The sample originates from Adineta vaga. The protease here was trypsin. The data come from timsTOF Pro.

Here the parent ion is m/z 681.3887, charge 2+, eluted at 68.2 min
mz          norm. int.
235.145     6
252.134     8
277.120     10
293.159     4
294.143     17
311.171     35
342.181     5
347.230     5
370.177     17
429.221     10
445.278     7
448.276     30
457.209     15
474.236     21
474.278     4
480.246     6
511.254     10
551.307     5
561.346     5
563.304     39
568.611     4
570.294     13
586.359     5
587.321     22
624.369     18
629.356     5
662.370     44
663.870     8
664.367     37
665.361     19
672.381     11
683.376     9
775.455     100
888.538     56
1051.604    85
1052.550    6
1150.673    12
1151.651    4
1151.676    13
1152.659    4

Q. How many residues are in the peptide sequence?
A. Peptide length = 12 residues.

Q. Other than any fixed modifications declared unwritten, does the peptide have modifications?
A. Modifications to report: none.

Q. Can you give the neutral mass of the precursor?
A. 1360.763 Da = 2 × (m/z − 1.00728).

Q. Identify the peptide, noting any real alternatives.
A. NPVYLLVDTSLK (0.99)

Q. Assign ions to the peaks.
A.
293.16 → b3-H2O
294.14 → b3-NH3
311.17 → b3
347.23 → y3
448.28 → y4
457.21 → b4-NH3
474.24 → b4
563.30 → y5
570.29 → b5-NH3
586.36 → int. PVYLL
587.32 → b5
624.37 → y11++
662.37 → y6
672.38 → precursor-H2O++
683.38 → b6-NH3
775.46 → y7
888.54 → y8
1051.60 → y9
1150.67 → y10
1151.68 → y10 isotope

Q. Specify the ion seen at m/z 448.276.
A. It is y4 at m/z 448.276: the last 4 residues (TSLK), charge 1+.